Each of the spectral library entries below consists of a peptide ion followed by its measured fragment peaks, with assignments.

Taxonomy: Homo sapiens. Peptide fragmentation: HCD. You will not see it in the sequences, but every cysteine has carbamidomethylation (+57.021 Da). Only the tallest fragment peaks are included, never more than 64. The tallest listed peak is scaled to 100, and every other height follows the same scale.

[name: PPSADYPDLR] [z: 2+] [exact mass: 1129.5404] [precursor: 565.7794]
No.,m/z,rel_int,annotation
1,120.081,24.1,
2,127.994,5.9,
3,129.102,11.0,
4,130.362,5.5,
5,131.082,6.9,
6,133.281,5.8,
7,136.076,17.5,imm Y
8,141.103,10.5,
9,147.113,5.6,
10,148.822,5.6,
11,157.098,18.5,int(PS-CO)
12,158.639,6.2,
13,167.082,11.1,int(PS-H2O)
14,169.098,14.2,
15,175.119,11.0,y1
16,178.222,5.5,
17,185.092,13.1,int(PS)
18,201.338,5.5,
19,206.650,6.2,
20,208.925,6.6,
21,218.869,5.5,
22,226.621,7.0,
23,229.156,6.4,
24,233.166,13.5,
25,234.169,17.7,
26,242.114,6.8,
27,261.161,13.7,
28,263.378,7.2,
29,270.566,5.5,
30,288.204,100.0,y2
31,305.181,6.6,
32,309.192,5.8,
33,371.157,11.6,int(PSAD)
34,393.625,6.5,
35,421.438,6.6,
36,457.364,5.9,
37,460.668,5.6,
38,468.210,6.8,b5
39,483.258,11.0,y4-NH3
40,494.261,9.9,
41,500.285,10.3,y4
42,502.878,6.2,
43,506.167,5.9,
44,517.253,18.4,y9 2+
45,518.759,5.5,
46,543.624,5.9,
47,544.400,6.4,
48,663.347,43.3,y5
49,684.364,15.1,
50,685.667,6.4,
51,746.303,7.1,
52,778.377,15.3,y6
53,782.620,6.0,
54,843.354,13.9,b8
55,849.416,19.8,y7
56,868.848,6.6,
57,911.416,6.4,
58,936.443,36.4,y8
59,952.405,6.6,
60,952.505,6.4,
61,963.422,6.5,
62,971.821,5.7,
63,1033.495,36.8,y9
64,1136.092,6.1,
Confidence in the match: 99%

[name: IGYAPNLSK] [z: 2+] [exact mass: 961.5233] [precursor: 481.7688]
No.,m/z,rel_int,annotation
1,110.072,2.2,
2,119.049,3.9,
3,129.102,15.3,y1-H2O
4,130.086,3.9,y1-NH3
5,136.076,88.1,imm Y
6,143.118,10.9,a2
7,147.113,5.5,y1
8,150.004,4.3,
9,167.081,2.1,
10,171.113,19.2,b2
11,173.074,2.3,
12,175.119,4.3,
13,184.108,2.2,int(PN-CO)
14,193.097,5.7,int(GY-CO)
15,197.128,4.2,
16,207.113,18.4,int(YA-CO)
17,211.144,2.5,
18,212.103,25.7,int(PN)
19,216.134,2.4,y2-H2O
20,221.092,4.3,int(GY)
21,228.134,2.4,int(NL)
22,229.129,2.5,
23,230.149,2.1,
24,234.145,6.7,y2
25,235.107,7.0,int(YA)
26,244.165,2.3,
27,248.160,2.0,
28,249.073,6.7,
29,249.160,3.8,
30,261.123,2.8,
31,274.031,2.2,
32,279.666,5.5,y5 2+
33,283.140,3.4,int(APN)
34,289.154,6.6,
35,292.130,4.1,int(GYA)
36,308.160,2.2,
37,325.187,26.1,int(PNL)
38,334.176,12.8,b3
39,347.228,13.0,y3
40,361.244,2.8,
41,368.229,3.9,
42,394.208,4.1,
43,395.192,2.6,
44,396.226,3.5,int(APNL)
45,412.219,8.3,int(PNLS)
46,430.229,3.7,
47,444.243,3.2,y4-NH3
48,461.272,5.6,y4
49,540.313,6.7,y5-H2O
50,541.300,7.5,y5-NH3
51,558.324,100.0,y5
52,571.378,4.6,
53,588.313,2.3,a6
54,599.282,3.1,b6-NH3
55,611.352,6.1,y6-H2O
56,612.348,2.2,
57,616.309,3.9,b6
58,629.362,32.5,y6
59,685.428,4.3,
60,722.382,3.0,
61,792.425,17.7,y7
62,832.433,2.1,
63,844.408,2.3,
64,849.446,52.6,y8
Confidence in the match: 99%

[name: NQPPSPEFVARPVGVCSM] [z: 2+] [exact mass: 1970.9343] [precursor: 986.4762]
No.,m/z,rel_int,annotation
1,147.113,1.6,
2,175.119,2.0,
3,186.088,1.7,
4,191.118,2.1,
5,211.144,1.7,
6,219.113,2.3,
7,226.082,4.7,b2-NH3
8,233.164,1.6,
9,243.109,8.7,b2
10,269.124,2.0,
11,276.133,1.9,
12,282.145,8.6,int(PPS)
13,282.180,1.7,
14,287.134,2.2,
15,323.134,2.1,b3-NH3
16,340.162,4.8,b3
17,347.171,2.2,
18,397.121,3.2,y3
19,404.194,1.6,
20,410.239,1.8,
21,459.231,1.5,
22,477.247,1.8,
23,487.231,2.5,
24,505.240,2.5,
25,508.240,1.9,int(PPSPE)
26,525.265,1.9,
27,543.277,3.3,
28,701.355,3.9,
29,724.439,1.5,
30,724.855,1.6,y13 2+
31,725.457,3.3,
32,733.882,5.2,
33,749.329,3.2,y7
34,758.378,14.6,
35,768.399,1.8,
36,799.898,1.6,
37,816.892,3.9,y15 2+
38,850.414,1.8,
39,856.424,1.7,y16-H2O 2+
40,865.423,100.0,y16 2+
41,887.418,10.7,y8-H2O
42,905.432,2.4,y8
43,968.486,1.7,
44,969.465,2.7,
45,976.471,3.7,y9
46,1057.526,10.8,y10-H2O
47,1075.533,2.7,y10
48,1084.560,1.2,
49,1103.570,2.1,
50,1104.585,2.1,
51,1168.547,4.1,
52,1182.594,1.8,
53,1185.593,7.9,
54,1222.611,4.4,y11
55,1256.624,8.7,
56,1328.726,7.8,
57,1369.700,2.3,
58,1448.706,16.6,y13
59,1466.759,30.5,
60,1469.745,1.5,
61,1535.732,3.5,y14
62,1624.824,4.1,
63,1632.784,12.8,y15
64,1729.839,15.9,y16
Confidence in the match: 99%